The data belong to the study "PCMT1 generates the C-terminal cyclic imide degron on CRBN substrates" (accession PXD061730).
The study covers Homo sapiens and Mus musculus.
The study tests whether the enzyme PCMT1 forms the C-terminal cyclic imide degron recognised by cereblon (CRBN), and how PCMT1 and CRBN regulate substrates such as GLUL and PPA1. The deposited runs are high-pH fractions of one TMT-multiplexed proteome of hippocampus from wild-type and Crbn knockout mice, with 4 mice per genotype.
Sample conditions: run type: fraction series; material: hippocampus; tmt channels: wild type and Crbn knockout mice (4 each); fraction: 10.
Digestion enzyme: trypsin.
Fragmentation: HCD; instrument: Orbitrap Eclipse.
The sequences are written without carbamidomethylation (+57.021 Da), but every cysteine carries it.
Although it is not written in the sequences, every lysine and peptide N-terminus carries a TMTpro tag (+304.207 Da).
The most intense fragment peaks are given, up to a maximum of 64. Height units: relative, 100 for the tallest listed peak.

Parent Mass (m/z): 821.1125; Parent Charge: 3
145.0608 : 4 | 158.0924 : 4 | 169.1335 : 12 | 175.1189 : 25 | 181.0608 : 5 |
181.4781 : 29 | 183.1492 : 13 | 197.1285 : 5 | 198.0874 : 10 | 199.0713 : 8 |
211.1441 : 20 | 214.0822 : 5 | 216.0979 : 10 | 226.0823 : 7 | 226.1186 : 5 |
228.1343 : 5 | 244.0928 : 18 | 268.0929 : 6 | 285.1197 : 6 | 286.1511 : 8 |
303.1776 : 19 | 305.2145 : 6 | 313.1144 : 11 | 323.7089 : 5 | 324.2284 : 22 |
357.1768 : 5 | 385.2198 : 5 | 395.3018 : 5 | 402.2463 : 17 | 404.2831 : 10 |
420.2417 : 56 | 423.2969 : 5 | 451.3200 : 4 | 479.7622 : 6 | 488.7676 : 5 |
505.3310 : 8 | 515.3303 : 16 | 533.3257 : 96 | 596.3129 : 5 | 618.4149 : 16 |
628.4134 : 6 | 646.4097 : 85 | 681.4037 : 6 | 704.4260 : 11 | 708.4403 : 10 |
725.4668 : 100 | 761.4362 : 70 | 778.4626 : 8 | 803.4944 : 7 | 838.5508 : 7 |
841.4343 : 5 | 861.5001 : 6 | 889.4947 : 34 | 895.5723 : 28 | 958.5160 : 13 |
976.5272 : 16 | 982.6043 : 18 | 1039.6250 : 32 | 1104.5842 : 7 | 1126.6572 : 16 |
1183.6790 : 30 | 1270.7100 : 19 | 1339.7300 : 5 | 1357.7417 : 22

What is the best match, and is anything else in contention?
#1 DLIDQSQSSGSGSGLPLLVQR, very strong

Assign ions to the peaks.
y6 = 725.4668, b2 = 533.3257, b3 = 646.4097, b4 = 761.4362, b1 = 420.2417, b5 = 889.4947, y10 = 1039.6250, y12 = 1183.6790, y8 = 895.5723, y1 = 175.1189, int(LPL) = 324.2284, y14 = 1357.7417, int(LP) = 211.1441, y13 = 1270.7100, y2 = 303.1776, y9 = 982.6043, int(DQ) = 244.0928, y3 = 402.2463, y4 = 515.3303, y11 = 1126.6572, b6 = 976.5272, a3 = 618.4149, int(LP-CO) = 183.1492, b6-H2O = 958.5160, y6-NH3 = 708.4403, int(QS-H2O) = 198.0874, int(QS) = 216.0979, y2-NH3 = 286.1511, a2 = 505.3310, y7 = 838.5508, b7 = 1104.5842, whole tag = 305.2145, y5 = 628.4134, a5 = 861.5001, y3-NH3 = 385.2198, int(PLLV) = 423.2969, int(IDQ) = 357.1768, y14-H2O = 1339.7300, int(VQ) = 228.1343, int(SG) = 145.0608, y1-NH3 = 158.0924
Another precursor seems to contribute: VVSNVCEGGVDLQQSPVQLQCPLQAPR, charge 4, m/z 821.43; its peaks: y6 = 681.4037, b4 = 704.4260, b5 = 803.4944, y7 = 841.4343